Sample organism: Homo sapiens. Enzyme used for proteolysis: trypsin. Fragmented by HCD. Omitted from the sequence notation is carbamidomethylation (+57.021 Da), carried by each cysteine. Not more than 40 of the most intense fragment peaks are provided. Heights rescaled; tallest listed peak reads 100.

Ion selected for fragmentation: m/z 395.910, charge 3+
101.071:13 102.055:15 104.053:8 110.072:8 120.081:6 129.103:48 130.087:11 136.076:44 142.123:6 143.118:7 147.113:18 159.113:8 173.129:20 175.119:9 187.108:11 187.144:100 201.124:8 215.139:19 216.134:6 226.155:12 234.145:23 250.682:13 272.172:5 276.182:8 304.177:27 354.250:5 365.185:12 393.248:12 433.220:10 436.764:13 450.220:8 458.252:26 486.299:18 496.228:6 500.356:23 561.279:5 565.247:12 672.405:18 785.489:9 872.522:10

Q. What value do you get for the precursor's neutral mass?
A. 1184.708 Da, the result of (m/z minus 1.00728) times 3.

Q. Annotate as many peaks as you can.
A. 147.113 is y1 +K | 500.356 is y4 +PKK | 250.682 is y4++ | 672.405 is y6 +GD | 785.489 is y7 +I | 393.248 is y7++ | 872.522 is y8 +S | 436.764 is y8++ | 486.299 is y9++ +V | 215.139 is b2 +TI | 129.103 is y1-H2O | 130.087 is y1-NH3 | 187.144 is a2 | 159.113 is internal VS-CO | 173.129 is internal SI-CO | 187.108 is internal VS | 201.124 is internal SI | 226.155 is internal PK | 354.250 is internal PKK

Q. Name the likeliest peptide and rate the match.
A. TIVSIGDPKKK (99%)

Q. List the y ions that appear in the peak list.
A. y1, y4, y6, y7, y8 and y9.